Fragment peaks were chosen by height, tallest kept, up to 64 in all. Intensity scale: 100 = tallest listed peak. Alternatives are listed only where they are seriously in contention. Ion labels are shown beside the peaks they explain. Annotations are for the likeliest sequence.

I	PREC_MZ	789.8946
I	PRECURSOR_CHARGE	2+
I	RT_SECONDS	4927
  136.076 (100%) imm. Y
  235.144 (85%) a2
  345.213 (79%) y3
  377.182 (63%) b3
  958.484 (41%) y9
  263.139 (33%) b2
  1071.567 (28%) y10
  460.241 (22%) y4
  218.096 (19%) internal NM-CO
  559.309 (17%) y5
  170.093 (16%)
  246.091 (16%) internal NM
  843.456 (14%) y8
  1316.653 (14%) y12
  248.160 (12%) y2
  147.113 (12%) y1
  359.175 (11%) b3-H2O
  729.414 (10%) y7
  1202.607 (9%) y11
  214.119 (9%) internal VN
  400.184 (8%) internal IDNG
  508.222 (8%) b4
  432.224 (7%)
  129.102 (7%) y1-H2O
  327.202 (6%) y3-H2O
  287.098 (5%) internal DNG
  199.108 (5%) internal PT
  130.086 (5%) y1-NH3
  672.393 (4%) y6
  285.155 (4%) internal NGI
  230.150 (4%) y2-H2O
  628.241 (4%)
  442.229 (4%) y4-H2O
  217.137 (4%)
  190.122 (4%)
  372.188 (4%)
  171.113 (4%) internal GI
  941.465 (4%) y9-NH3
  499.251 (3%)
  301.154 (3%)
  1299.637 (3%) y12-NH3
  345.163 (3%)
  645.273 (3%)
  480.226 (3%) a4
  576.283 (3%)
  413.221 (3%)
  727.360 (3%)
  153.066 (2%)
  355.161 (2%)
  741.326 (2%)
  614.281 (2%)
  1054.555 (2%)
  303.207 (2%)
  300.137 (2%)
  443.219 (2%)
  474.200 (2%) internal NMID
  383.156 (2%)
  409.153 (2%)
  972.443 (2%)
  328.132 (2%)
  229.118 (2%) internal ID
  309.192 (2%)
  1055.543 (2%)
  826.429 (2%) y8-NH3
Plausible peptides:
1. YVNMIDNGIVDPTK	0.99
Explained intensity: 88%
Backbone bonds with an ion: 12 of 13
Neutral mass: 1577.775 Da

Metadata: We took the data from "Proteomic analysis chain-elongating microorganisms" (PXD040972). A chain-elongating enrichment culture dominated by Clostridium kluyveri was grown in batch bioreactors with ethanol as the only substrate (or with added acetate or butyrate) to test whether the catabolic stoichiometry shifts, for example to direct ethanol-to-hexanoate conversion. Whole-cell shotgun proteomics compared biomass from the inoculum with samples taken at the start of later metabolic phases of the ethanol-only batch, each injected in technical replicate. Conditions of this sample: organism: Clostridium kluyveri-dominated enrichment culture; material: cell pellet; medium: mineral medium. Protease used: trypsin. Mass spectrometer: Q Exactive. Fragmentation method: HCD.